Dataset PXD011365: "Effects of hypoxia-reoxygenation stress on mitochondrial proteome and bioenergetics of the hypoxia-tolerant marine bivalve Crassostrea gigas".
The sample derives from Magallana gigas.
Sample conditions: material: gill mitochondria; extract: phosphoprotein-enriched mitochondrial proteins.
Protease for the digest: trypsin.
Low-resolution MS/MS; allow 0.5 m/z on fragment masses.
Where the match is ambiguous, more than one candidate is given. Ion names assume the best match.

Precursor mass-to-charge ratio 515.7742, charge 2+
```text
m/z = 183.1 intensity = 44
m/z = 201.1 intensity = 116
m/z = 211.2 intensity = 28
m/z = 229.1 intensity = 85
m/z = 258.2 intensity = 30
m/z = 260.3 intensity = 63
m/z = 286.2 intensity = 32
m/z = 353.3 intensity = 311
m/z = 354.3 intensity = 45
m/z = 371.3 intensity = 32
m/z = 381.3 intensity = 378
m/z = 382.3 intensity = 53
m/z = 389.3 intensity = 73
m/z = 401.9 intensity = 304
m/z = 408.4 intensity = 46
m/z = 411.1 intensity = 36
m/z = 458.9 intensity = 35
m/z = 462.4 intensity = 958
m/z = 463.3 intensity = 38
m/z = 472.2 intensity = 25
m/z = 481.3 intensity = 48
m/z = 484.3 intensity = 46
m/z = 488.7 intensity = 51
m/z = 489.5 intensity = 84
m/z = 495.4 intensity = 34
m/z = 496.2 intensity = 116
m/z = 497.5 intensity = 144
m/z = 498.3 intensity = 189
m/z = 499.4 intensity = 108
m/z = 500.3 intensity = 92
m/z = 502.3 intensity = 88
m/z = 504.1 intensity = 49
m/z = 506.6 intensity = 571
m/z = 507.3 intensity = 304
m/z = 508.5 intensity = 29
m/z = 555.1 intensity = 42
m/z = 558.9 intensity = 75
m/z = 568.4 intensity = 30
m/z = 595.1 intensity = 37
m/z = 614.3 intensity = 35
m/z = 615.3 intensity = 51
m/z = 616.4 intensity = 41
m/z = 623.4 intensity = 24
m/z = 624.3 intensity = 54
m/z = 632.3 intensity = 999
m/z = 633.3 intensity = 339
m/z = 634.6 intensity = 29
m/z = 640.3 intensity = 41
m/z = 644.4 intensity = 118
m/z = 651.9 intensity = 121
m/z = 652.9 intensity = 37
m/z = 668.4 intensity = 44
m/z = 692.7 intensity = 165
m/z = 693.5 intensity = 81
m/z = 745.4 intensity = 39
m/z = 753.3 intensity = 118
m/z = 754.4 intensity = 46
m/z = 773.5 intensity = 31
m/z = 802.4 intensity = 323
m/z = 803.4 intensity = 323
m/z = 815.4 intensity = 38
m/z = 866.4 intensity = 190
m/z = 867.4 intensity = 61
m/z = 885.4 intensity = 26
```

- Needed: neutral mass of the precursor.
  It is 1029.534 Da, since (m/z − 1.00728) × 2 gives that value.

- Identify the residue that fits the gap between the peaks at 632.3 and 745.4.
  Difference 113.1, in line with leucine or isoleucine (L/I) (residue mass 113.1).

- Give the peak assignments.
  {"260.3": "y2 +LK", "389.3": "y3 +E", "632.3": "y5 +DQ", "745.4": "y6 +L", "802.4": "y7 +G", "401.9": "y7 2+", "229.1": "b2 +EV", "286.2": "b3 +G", "615.3": "y5-NH3", "211.2": "b2-H2O", "381.3": "b4-H2O", "496.2": "b5-H2O", "624.3": "b6-H2O", "753.3": "b7-H2O", "866.4": "b8-H2O", "201.1": "a2", "258.2": "a3", "506.6": "precursor-H2O 2+", "382.3": "b4-H2O isotope", "633.3": "y5 isotope"}

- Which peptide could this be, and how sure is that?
  1) EVGLDQELK - 0.99

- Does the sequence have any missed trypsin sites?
  Missed sites: 0.

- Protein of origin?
  Pyruvate kinase (A0A8W8ITB4), residues 108 to 116 (not unique: other genes encoding it, 1).

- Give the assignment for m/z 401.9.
  The peak at m/z 401.9 is y7 2+: the last 7 residues (GLDQELK), charge 2+.